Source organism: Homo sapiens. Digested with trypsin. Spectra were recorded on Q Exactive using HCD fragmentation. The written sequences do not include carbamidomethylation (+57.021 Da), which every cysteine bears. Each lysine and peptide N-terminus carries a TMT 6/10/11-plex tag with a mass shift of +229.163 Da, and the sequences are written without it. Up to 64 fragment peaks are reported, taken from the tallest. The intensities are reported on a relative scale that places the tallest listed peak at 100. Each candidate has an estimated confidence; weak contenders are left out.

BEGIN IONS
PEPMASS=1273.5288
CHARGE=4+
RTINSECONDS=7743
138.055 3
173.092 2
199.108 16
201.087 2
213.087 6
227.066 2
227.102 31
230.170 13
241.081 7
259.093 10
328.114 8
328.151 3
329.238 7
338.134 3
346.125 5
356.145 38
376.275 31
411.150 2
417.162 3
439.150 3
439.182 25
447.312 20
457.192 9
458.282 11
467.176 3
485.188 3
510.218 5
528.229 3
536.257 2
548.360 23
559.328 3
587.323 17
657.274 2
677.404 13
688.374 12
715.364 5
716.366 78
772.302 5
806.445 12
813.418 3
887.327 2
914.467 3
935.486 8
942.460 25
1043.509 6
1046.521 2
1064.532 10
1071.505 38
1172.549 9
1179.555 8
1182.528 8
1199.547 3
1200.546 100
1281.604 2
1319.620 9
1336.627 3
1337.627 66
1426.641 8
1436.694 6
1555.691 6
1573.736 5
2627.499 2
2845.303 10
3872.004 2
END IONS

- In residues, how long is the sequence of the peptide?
  The peptide has 40 residues.

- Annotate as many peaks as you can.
  y_1 +K at 376.275, y_2 +A at 447.312, y_3 +T at 548.360, y_4 +E at 677.404, y_5 +E at 806.445, y_6 +E at 935.486, y_7 +E at 1064.532, y_8 +D at 1179.555, y_10 +GT at 1337.627, y_11 +V at 1436.694, b_1 +V at 329.238, b_2 +E at 458.282, b_3 +E at 587.323, b_4 +E at 716.366, b_5 +P at 813.418, b_6 +E at 942.460, b_7 +E at 1071.505, b_8 +E at 1200.546, b_10 +PE at 1426.641, b_11 +E at 1555.691, y_7-H2O at 1046.521, y_10-H2O at 1319.620, b_8-H2O at 1182.528, a_3 at 559.328, a_4 at 688.374, a_6 at 914.467, a_7 at 1043.509, a_8 at 1172.549, internal TA at 173.092, internal EP-CO at 199.108, internal AE at 201.087, internal EP at 227.102, internal EE-H2O at 241.081, internal EE at 259.093, internal EDT-H2O at 328.114, internal EEP-H2O at 338.134, internal EDT at 346.125, internal EEP at 356.145, internal TAED at 417.162, internal PEET at 457.192, internal EEEP at 485.188, internal PEETA at 528.229, internal PEETAE at 657.274, cleaved tag at 230.170

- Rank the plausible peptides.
  VEEEPEEEPEETAEDTTEDTEQDEDEEM[Oxidation]DVGTDEEEETAK
Confidence: firm, 99%

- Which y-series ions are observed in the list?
  y1, y2, y3, y4, y5, y6, y7, y8, y10 and y11.